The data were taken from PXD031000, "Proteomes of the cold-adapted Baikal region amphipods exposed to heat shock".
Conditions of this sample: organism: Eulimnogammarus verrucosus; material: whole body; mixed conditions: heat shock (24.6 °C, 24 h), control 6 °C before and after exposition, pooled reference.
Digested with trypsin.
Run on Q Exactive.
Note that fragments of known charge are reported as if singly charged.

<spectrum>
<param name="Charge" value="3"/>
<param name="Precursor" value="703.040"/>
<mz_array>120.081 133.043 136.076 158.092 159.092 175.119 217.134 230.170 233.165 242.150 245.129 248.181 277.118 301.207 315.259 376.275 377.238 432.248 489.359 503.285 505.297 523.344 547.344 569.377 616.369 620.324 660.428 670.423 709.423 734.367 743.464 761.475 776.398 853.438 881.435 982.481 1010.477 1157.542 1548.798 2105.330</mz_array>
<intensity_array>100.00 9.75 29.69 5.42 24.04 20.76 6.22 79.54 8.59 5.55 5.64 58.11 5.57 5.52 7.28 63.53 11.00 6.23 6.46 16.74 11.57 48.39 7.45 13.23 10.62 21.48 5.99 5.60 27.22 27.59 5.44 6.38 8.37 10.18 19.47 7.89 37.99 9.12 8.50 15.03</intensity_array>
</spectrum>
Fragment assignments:
y1 +K[TMT6plex]: 376.28
y2 +F: 523.34
y3 +W: 709.42
b1 +[TMT6plex]-F: 377.24
b2 +Q: 505.30
b3 +D: 620.32
b4 +N: 734.37
b5 +F: 881.44
b6 +E: 1010.48
b7 +F: 1157.54
a5: 853.44
a6: 982.48
IQ internal: 242.15
FE internal: 277.12
imm(F): 120.08
imm(W): 159.09
intact tag: 230.17
Proposed sequence: [TMT6plex]-FQDNFEFIQWFK[TMT6plex], probability 0.99
Modified residues: a TMT 6/10/11-plex tag on the N-terminus and a TMT 6/10/11-plex tag on K12
Calculated mass: 2106.0980 Da
Cleavages seen: 10 of 11
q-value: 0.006
Neutral mass: 2106.098 Da